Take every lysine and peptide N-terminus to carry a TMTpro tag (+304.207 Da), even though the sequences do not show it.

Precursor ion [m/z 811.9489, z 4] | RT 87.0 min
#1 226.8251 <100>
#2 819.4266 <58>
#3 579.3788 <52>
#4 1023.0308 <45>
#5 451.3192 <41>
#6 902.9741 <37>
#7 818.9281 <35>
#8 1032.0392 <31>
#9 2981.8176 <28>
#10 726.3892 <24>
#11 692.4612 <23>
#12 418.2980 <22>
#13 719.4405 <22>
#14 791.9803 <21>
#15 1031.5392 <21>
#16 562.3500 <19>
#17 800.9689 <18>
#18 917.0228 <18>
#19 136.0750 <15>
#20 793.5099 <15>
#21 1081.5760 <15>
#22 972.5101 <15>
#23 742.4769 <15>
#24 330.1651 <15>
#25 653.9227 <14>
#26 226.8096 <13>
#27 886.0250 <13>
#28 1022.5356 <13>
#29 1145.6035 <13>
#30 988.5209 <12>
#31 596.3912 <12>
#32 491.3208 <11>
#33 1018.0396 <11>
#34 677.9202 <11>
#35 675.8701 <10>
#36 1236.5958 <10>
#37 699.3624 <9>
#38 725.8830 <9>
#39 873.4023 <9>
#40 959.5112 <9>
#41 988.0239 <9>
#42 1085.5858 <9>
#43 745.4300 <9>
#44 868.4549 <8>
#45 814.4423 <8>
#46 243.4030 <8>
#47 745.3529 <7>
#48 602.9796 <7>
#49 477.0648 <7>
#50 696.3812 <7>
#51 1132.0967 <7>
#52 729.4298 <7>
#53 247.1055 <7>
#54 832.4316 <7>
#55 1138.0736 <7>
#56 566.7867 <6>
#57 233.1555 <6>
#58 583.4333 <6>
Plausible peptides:
- IYDQMLRPEWPALGSVQYTIQK 99%
Modified residues: only the fixed ones
Chemical formula: C137[13C]14H236N32[15N]4O40S
Precursor mass error: +1.6 ppm
Share of listed intensity explained: 46%
Bond coverage: 12 of 21
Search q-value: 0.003
Assignments:
#1 226.8251 <100> = ?
#2 819.4266 <58> = b10 2+ M+1
#3 579.3788 <52> = y2
#4 1023.0308 <45> = b15-NH3 2+
#5 451.3192 <41> = y1
#6 902.9741 <37> = b12 2+
#7 818.9281 <35> = b10 2+
#8 1032.0392 <31> = b15 2+ M+1
#9 2981.8176 <28> = ?
#10 726.3892 <24> = ?
#11 692.4612 <23> = y3
#12 418.2980 <22> = b1
#13 719.4405 <22> = ?
#14 791.9803 <21> = ?
#15 1031.5392 <21> = b15 2+
#16 562.3500 <19> = y2-NH3
#17 800.9689 <18> = ?
#18 917.0228 <18> = ?
#19 136.0750 <15> = Imm-Y
#20 793.5099 <15> = y4
#21 1081.5760 <15> = ?
#22 972.5101 <15> = ?
#23 742.4769 <15> = ?
#24 330.1651 <15> = ?
#25 653.9227 <14> = ?
#26 226.8096 <13> = ?
#27 886.0250 <13> = ?
#28 1022.5356 <13> = b15-H2O 2+
#29 1145.6035 <13> = ?
#30 988.5209 <12> = b14 2+ M+1
#31 596.3912 <12> = ?
#32 491.3208 <11> = ?
#33 1018.0396 <11> = ?
#34 677.9202 <11> = ?
#35 675.8701 <10> = ?
#36 1236.5958 <10> = ?
#37 699.3624 <9> = ?
#38 725.8830 <9> = b9 2+
#39 873.4023 <9> = ?
#40 959.5112 <9> = b13 2+
#41 988.0239 <9> = b14 2+
#42 1085.5858 <9> = ?
#43 745.4300 <9> = ?
#44 868.4549 <8> = ?
#45 814.4423 <8> = ?
#46 243.4030 <8> = ?
#47 745.3529 <7> = ?
#48 602.9796 <7> = ?
#49 477.0648 <7> = ?
#50 696.3812 <7> = b3
#51 1132.0967 <7> = ?
#52 729.4298 <7> = ?
#53 247.1055 <7> = ?
#54 832.4316 <7> = ?
#55 1138.0736 <7> = ?
#56 566.7867 <6> = ?
#57 233.1555 <6> = ?
#58 583.4333 <6> = ?

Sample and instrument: Proteins were subjected to digestion with trypsin. MS instrument: Orbitrap Fusion Lumos.